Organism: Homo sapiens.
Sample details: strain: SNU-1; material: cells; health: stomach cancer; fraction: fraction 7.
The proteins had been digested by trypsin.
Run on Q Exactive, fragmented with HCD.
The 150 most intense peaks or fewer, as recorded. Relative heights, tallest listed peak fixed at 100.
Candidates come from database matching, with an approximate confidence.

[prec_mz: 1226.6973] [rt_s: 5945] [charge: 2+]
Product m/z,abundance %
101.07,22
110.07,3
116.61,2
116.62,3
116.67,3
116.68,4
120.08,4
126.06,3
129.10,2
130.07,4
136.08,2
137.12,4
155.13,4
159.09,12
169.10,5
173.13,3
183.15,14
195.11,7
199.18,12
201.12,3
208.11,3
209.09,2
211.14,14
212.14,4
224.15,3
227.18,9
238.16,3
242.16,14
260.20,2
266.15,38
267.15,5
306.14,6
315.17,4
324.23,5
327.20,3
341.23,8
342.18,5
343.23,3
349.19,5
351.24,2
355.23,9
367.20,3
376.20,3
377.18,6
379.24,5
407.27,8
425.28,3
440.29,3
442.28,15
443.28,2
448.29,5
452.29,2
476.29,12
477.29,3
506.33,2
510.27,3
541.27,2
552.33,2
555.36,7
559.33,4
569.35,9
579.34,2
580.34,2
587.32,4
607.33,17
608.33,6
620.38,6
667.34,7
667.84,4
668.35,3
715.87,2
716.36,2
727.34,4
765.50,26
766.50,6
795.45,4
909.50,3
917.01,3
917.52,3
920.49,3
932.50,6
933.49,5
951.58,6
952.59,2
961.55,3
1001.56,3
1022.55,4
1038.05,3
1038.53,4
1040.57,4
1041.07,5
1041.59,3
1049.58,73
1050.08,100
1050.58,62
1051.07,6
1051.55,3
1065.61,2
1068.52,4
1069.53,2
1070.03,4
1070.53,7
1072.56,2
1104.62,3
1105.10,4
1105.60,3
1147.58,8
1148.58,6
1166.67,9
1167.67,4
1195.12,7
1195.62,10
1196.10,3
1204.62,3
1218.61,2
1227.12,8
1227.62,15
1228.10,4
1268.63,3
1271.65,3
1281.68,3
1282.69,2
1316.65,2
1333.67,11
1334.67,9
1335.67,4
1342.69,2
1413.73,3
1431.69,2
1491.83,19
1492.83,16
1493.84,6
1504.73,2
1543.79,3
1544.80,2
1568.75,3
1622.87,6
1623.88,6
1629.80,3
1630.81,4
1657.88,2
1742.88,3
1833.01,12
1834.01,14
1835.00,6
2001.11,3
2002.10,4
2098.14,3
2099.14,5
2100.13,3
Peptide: LLQPPAPIMPLDTNWPLLTVSK[Label:13C(6)15N(2)] - 99%
Modifications: a heavy SILAC label on K22
Chemical formula: C109[13C]6H186N24[15N]2O30S
Calculated monoisotopic mass: 2451.3691 Da
Precursor error: +4.5 ppm
Explained intensity: 68%
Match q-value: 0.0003
Protein match: Coatomer subunit alpha (COPA, P53621)
Location: 794-815
Organism: Homo sapiens
Ions assigned:
155.13	y1
242.16	y2
341.23	y3
442.28	y4
555.36	y5
765.50	y7
951.58	y8
1065.61	y9
1166.67	y10
1281.68	y11
1491.83	y13
1622.87	y14
1833.01	y16
917.01	y16 2+
2001.11	y18
2098.14	y19
1049.58	y19 2+
227.18	b2
355.23	b3
452.29	b4
620.38	b6
961.55	b9
137.12	y1-H2O
224.15	y2-H2O
1040.57	y19-H2O 2+
1104.62	y20-H2O 2+
1105.10	y20-NH3 2+
199.18	a2
169.10	internal PA
173.13	internal TV-CO
183.15	internal PI-CO
195.11	internal PP
201.12	internal TV
211.14	internal PI
266.15	internal PPA
324.23	internal PLL
342.18	internal PIM
379.24	internal PAPI
425.28	internal PLLT
476.29	internal PPAPI
607.33	internal PPAPIM
727.34	internal PLDTNW
101.07	imm. Q
159.09	imm. W
267.15	internal PPA iso1
443.28	y4 iso1
477.29	internal PPAPI iso1
608.33	internal PPAPIM iso1
766.50	y7 iso1
917.52	y16 2+ iso1
952.59	y8 iso1
1041.07	y19-H2O 2+ iso1
1050.08	y19 2+ iso1
1050.58	y19 2+ iso2
1105.60	y20-NH3 2+ iso1
1167.67	y10 iso1
1282.69	y11 iso1
1492.83	y13 iso1
1493.84	y13 iso2
1623.88	y14 iso1
1834.01	y16 iso1
1835.00	y16 iso2
2002.10	y18 iso1
2099.14	y19 iso1
2100.13	y19 iso2